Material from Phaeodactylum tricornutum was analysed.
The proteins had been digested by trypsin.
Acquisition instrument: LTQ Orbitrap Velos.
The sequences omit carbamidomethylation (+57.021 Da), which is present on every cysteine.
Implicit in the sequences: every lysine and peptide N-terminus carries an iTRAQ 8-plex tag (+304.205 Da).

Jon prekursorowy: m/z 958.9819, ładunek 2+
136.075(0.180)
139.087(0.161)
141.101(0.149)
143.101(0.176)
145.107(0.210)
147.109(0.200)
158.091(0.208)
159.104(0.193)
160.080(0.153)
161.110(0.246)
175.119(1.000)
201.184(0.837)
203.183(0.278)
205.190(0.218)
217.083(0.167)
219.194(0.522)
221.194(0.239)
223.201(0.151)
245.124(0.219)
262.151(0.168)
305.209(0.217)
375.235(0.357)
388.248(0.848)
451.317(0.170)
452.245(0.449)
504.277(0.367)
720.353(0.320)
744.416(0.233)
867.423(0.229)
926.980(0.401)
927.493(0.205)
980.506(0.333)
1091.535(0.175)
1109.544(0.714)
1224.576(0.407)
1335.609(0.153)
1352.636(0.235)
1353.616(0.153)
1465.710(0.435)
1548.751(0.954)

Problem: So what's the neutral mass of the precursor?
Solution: A neutral mass of 1915.949 Da follows from (m/z − 1.00728) × 2.

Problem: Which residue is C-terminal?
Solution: That is arginine (R).

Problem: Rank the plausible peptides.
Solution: M(+15.99)LQDELFSEELSR
Assignment confidence: 0.99
Other possibilities: none in contention

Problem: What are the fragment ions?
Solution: {"y1": 175.12, "y2": 262.15, "y3": 375.24, "y4": 504.28, "y6": 720.35, "y7": 867.42, "y8": 980.51, "y9": 1109.54, "y10": 1224.58, "y11": 1352.64, "y12": 1465.71, "b1": 452.25, "y1-NH3": 158.09, "y2-NH3": 245.12, "y9-H2O": 1091.54, "y11-NH3": 1335.61, "b4-CH4SO": 744.42, "parent-CH4SO(2+)": 926.98, "internal SE": 217.08}

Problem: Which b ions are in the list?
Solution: b1.